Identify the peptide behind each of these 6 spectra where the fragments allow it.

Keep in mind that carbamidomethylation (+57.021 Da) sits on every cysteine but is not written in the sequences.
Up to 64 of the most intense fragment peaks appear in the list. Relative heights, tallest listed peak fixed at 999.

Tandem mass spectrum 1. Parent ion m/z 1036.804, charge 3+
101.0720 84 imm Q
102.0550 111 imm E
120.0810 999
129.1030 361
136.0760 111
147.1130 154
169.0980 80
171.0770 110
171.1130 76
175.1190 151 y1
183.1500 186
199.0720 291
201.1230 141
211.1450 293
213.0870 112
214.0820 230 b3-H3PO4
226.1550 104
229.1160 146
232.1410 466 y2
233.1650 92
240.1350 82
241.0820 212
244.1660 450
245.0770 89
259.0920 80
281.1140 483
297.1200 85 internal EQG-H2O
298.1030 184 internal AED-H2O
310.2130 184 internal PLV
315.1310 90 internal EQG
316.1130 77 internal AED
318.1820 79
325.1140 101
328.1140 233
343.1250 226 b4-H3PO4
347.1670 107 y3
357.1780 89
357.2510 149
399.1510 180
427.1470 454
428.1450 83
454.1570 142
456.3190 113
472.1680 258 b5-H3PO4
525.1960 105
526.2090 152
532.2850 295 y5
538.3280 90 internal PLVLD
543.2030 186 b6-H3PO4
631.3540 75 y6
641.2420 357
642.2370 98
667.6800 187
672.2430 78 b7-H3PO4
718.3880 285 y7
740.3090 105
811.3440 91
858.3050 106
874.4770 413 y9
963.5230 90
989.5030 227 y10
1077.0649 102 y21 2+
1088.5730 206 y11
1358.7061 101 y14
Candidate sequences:
1. S[Phospho]GSEEAEDAPLVLDEQGNVVDGVSVGKDGR (prob. 0.55)
2. SGS[Phospho]EEAEDAPLVLDEQGNVVDGVSVGKDGR (prob. 0.45)
Protein match: DUF4604 domain-containing protein (NCU05688, Q7SBQ0)

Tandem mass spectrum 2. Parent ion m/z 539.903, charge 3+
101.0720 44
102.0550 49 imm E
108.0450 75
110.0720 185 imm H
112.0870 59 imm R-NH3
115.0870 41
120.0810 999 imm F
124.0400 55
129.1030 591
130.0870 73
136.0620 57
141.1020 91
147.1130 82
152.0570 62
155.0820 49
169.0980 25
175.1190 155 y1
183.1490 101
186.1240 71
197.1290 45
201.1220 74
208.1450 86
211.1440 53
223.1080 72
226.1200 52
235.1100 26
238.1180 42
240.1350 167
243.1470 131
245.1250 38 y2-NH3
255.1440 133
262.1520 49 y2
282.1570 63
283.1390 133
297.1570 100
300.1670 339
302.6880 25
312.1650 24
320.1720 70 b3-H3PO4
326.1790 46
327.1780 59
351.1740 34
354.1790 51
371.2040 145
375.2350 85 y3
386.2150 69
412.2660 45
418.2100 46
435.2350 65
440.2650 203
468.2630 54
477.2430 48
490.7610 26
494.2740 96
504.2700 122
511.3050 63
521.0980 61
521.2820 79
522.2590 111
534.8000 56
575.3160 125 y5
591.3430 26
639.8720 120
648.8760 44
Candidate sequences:
1. S[Phospho]HIFEDSFAEISR (prob. 0.75)
2. SHIFEDS[Phospho]FAEISR (prob. 0.20)
Protein match: E3 ubiquitin-protein ligase (NCU03947, Q7RV01)

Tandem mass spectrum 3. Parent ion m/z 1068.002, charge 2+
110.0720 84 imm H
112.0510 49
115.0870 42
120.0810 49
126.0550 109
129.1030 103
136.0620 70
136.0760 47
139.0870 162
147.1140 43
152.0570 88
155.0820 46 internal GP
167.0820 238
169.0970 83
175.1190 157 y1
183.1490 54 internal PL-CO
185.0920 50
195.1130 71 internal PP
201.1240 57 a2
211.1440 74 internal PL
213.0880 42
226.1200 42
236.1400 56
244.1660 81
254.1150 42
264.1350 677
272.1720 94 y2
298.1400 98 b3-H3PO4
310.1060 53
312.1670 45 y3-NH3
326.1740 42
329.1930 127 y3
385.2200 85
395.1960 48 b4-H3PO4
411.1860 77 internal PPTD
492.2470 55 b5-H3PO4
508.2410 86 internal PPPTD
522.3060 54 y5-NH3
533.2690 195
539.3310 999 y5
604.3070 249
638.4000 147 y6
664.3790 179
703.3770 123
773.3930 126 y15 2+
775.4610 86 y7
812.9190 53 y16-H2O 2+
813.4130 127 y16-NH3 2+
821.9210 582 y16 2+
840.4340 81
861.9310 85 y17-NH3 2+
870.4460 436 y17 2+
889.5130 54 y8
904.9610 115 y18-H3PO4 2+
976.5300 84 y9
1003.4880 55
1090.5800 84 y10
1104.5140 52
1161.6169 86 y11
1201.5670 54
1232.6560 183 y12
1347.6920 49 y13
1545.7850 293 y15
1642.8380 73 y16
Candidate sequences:
1. LDS[Phospho]PPPTDAANSNHVPLGPR (prob. 0.99)
Chemical formula: C88H140N27O33P | Theoretical neutral mass: 2133.9844 Da | Intensity explained: 60% | Protein match: PWI domain-containing protein (NCU06959, Q7SAJ0) | Order not shown by the fragments: L1-S3, P6-T7, P16-L17

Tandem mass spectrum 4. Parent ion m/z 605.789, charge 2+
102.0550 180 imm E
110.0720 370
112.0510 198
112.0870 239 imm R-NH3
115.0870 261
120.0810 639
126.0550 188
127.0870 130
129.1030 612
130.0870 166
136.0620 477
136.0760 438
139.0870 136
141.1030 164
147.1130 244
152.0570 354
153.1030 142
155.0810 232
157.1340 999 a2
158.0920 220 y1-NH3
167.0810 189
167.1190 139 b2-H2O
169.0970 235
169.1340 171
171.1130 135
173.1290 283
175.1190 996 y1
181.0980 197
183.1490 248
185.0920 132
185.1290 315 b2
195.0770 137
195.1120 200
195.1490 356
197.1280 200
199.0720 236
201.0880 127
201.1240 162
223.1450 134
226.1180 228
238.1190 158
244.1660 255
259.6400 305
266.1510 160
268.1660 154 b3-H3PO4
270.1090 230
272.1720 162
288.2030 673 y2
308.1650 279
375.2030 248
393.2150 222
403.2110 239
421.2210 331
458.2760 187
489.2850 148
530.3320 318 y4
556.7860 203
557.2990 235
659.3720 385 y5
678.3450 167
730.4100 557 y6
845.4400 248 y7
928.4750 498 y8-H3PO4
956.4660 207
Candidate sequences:
1. ALT[Phospho]DAELEIR (prob. 0.99)
Chemical formula: C48H84N13O21P | Theoretical neutral mass: 1209.5642 Da | Intensity explained: 33% | Protein match: Involucrin repeat protein (NCU02793, V5IRA6) | Order not shown by the fragments: A1-L2, L7-E8

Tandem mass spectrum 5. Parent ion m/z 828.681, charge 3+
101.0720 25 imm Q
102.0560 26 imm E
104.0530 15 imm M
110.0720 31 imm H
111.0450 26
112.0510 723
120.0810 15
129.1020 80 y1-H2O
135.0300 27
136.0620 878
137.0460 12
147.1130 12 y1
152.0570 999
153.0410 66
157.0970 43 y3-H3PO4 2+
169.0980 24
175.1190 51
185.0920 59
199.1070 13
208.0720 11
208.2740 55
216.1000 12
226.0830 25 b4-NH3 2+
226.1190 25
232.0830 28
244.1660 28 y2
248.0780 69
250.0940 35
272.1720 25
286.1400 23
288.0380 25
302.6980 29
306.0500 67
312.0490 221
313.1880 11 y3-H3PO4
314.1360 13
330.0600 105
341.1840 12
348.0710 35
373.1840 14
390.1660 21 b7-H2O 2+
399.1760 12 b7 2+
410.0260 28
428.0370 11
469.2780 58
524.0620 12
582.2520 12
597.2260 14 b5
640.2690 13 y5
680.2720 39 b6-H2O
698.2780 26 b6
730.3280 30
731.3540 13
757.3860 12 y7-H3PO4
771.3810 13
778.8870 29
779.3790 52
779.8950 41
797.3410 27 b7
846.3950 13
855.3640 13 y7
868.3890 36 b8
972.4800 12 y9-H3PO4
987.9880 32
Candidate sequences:
1. HDSQETVAATDMQSQSQTQS[Phospho]PK (prob. 0.85)
2. something else (prob. 0.15)
Chemical formula: C95H155N30O44PS | Theoretical neutral mass: 2483.0272 Da | Intensity explained: 11% | Protein match: Helicase swr-1 (crf1-1, Q7S133) | Order not shown by the fragments: H1-E5, A9-Q15, S16-Q17, T18-S20

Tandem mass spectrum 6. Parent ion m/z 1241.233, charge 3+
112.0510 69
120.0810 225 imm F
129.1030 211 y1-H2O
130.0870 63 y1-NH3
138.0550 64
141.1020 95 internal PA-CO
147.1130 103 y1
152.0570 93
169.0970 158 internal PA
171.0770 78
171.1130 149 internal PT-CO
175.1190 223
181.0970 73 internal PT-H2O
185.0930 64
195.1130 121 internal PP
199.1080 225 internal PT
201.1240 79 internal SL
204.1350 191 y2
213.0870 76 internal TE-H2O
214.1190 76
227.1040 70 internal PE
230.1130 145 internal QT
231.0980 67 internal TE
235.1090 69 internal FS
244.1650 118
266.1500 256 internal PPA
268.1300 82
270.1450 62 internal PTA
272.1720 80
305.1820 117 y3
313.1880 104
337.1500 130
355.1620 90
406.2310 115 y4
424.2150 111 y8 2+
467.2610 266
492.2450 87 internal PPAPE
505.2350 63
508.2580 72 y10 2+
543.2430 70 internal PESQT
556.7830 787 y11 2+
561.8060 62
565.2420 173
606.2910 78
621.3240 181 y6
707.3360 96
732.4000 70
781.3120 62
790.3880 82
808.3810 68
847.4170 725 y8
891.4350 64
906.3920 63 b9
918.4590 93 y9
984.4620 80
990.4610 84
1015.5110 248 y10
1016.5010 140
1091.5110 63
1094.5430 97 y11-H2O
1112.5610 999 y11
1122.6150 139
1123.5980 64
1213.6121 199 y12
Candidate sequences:
1. ALPTSS[Phospho]PTATTTTSSADFSSSLSTETPPAPESQTTGK (prob. 0.45)
2. ALPTS[Phospho]SPTATTTTSSADFSSSLSTETPPAPESQTTGK (prob. 0.10)
3. ALPT[Phospho]SSPTATTTTSSADFSSSLSTETPPAPESQTTGK (prob. 0.05)
4. something else (prob. 0.40)

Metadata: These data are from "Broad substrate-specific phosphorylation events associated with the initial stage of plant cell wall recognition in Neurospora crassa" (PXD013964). Organism: Neurospora crassa. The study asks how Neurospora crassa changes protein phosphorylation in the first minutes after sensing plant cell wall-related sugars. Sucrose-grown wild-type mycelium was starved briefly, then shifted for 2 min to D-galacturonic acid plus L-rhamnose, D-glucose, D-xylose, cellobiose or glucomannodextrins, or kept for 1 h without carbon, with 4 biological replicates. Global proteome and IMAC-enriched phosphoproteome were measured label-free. Enzyme: trypsin. Instrument | Q Exactive.